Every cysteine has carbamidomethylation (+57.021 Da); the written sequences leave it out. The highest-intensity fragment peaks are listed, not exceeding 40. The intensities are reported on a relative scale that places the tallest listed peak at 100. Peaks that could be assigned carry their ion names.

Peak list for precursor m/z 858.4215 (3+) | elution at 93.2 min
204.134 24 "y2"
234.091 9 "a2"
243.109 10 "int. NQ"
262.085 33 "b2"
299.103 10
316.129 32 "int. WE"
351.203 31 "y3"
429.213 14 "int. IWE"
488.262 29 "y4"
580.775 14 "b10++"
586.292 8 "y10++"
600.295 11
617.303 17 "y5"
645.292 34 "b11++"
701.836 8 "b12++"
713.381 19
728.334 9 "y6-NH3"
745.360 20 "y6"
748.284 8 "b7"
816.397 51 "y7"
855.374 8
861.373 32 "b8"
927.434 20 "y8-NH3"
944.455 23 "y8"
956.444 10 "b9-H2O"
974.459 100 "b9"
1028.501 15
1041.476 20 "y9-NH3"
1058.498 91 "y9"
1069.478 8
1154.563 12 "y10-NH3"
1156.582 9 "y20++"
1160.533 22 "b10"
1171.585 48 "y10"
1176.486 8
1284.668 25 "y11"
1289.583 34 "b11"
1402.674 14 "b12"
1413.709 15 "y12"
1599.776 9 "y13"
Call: (carb)-SMGGKEDLIWELLNQAQEHFGK (moderate)
Measured neutral mass: 2572.243 Da

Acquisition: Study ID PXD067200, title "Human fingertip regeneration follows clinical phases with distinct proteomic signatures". This one is from Homo sapiens. The sample: material: wound fluid; clinical group: fingertip amputation wound; treatment: silicone finger cap. Peptides were produced with trypsin as the protease. MS/MS acquired on Q Exactive HF.